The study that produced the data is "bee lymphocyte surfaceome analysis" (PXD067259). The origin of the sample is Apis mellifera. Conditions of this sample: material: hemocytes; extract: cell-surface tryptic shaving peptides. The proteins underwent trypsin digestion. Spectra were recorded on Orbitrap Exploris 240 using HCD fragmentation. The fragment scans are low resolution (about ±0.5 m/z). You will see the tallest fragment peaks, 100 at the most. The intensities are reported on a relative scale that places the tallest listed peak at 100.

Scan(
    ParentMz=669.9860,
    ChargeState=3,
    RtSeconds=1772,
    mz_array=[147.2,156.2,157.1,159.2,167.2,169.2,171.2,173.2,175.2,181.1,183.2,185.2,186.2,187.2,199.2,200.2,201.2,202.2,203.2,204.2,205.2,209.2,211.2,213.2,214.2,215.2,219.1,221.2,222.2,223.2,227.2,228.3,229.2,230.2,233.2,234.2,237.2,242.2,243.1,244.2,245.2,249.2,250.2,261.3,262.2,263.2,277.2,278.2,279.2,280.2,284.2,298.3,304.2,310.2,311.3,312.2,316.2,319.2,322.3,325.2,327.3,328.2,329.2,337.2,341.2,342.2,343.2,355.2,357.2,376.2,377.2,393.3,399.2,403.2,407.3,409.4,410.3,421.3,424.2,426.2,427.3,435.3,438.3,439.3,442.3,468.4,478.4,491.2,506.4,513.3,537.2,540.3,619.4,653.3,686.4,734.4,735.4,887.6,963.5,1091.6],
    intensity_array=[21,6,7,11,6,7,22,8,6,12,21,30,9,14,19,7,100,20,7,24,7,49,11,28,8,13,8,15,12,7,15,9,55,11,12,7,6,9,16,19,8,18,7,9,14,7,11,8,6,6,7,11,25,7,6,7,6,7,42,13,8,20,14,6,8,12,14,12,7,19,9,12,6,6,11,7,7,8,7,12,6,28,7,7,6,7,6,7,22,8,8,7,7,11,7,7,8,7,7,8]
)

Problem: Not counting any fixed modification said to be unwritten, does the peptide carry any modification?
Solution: Yes, this peptide has oxidation on M8.

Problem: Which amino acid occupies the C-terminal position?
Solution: Residue: lysine (K).

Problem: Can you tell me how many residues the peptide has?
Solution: Peptide length = 18 residues.

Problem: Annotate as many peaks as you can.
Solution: y1 +K = 147.2 | y2 +G = 204.2 | y3 +D = 319.2 | y4 +G = 376.2 | y5 +D = 491.2 | y6 +K = 619.4 | y7 +D = 734.4 | y8++ +I = 424.2 | y10 +ED = 1091.6 | b2 +DI = 229.2 | b3 +V = 328.2 | b5 +VL = 540.3 | b2-H2O = 211.2 | b4-H2O = 409.4 | b12-H2O++ = 686.4 | a2 = 201.2

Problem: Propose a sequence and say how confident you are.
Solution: DIVVLETM[+15.9949]EDIDKDGDGK
Match probability: 0.99

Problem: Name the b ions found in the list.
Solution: b2, b3 and b5.

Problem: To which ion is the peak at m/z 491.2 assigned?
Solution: The signal at m/z 491.2 corresponds to y5, namely the last 5 residues (DGDGK), charge 1+.